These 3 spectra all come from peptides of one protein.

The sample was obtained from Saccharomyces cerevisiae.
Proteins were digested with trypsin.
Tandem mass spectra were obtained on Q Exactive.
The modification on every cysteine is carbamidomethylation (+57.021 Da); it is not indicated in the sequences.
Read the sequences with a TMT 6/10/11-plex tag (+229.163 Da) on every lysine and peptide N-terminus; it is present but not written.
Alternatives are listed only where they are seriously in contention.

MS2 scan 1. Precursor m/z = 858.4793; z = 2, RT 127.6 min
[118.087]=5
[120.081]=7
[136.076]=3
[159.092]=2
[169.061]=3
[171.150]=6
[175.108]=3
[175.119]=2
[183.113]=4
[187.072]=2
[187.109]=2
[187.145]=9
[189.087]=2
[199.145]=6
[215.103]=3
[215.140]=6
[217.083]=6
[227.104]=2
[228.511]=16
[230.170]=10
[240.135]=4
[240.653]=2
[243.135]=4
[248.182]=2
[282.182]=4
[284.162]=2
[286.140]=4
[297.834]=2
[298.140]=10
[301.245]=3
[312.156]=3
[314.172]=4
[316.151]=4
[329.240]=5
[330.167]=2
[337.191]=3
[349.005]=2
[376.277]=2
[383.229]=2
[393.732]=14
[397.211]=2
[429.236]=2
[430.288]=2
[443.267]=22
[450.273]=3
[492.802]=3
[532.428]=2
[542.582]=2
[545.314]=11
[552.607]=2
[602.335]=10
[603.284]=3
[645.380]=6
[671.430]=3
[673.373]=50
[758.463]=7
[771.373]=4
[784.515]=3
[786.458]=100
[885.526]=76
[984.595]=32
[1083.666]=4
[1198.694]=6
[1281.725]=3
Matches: {"VTDGALVVVDTIEGV": "99%"}
Peak assignments: y(1)+ = 118.087 | y(2)+ = 175.108 | b(1)+ = 329.240 | b(2)+ = 430.288 | b(3)+ = 545.314 | b(4)+ = 602.335 | b(5)+ = 673.373 | b(6)+ = 786.458 | b(7)+ = 885.526 | b(8)+ = 984.595 | b(9)+ = 1083.666 | b(10)+ = 1198.694 | y(3)-H2O+ = 286.140 | b(11)-H2O+ = 1281.725 | a(1)+ = 301.245 | a(5)+ = 645.380 | a(6)+ = 758.463 | EG-H2O internal = 169.061 | VV-CO internal = 171.150 | EG internal = 187.072 | VD-CO internal = 187.109 | TI-CO internal = 187.145 | TD-CO internal = 189.087 | VV internal = 199.145 | VD internal = 215.103 | TI internal = 215.140 | TD internal = 217.083 | IE internal = 243.135 | VDT-H2O internal = 298.140 | DTI-H2O internal = 312.156 | VVD internal = 314.172 | VDT internal = 316.151 | DTI internal = 330.167 | VDTI internal = 429.236 | intact tag = 230.170

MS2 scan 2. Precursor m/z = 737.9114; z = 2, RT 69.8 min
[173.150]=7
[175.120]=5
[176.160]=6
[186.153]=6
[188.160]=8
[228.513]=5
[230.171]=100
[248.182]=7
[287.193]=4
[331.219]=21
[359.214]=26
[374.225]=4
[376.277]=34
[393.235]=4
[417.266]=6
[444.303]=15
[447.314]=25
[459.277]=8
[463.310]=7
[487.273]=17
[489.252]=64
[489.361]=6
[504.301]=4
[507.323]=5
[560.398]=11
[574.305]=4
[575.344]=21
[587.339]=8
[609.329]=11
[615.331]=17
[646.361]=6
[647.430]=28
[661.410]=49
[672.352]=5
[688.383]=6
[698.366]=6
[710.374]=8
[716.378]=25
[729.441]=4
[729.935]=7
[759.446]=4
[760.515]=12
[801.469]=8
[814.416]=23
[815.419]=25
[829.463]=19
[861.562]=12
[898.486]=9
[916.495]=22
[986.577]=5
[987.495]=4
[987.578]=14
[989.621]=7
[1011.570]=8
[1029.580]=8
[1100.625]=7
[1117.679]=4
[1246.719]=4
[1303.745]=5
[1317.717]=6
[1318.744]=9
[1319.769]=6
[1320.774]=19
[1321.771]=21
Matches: {"GSDPLDPTSK": "99%"}
Peak assignments: y(1)+ = 376.277 | y(2)+ = 463.310 | y(4)+ = 661.410 | y(7)+ = 986.577 | b(1)+ = 287.193 | b(2)+ = 374.225 | b(3)+ = 489.252 | b(6)+ = 814.416 | intact tag = 230.171

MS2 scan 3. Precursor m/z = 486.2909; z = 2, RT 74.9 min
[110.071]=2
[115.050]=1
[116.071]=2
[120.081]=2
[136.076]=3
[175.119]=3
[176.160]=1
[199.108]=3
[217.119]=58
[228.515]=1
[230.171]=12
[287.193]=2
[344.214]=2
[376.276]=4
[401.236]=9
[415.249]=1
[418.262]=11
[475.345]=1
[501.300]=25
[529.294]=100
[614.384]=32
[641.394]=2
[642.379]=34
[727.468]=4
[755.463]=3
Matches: {"GGGQIIPT": "99%"}
Peak assignments: y(2)+ = 217.119 | b(1)+ = 287.193 | b(2)+ = 344.214 | b(3)+ = 401.236 | b(4)+ = 529.294 | b(5)+ = 642.379 | b(6)+ = 755.463 | y(2)-H2O+ = 199.108 | a(4)+ = 501.300 | a(5)+ = 614.384 | a(6)+ = 727.468 | GG internal = 115.050 | intact tag = 230.171

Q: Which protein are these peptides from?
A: Elongation factor 2 (EFT1, P32324).

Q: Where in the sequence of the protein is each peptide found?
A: VTDGALVVVDTIEGV (121-135), GGGQIIPT (701-708), GSDPLDPTSK (805-814).

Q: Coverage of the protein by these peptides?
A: They cover 4% of the protein, 33 of its 842 residues.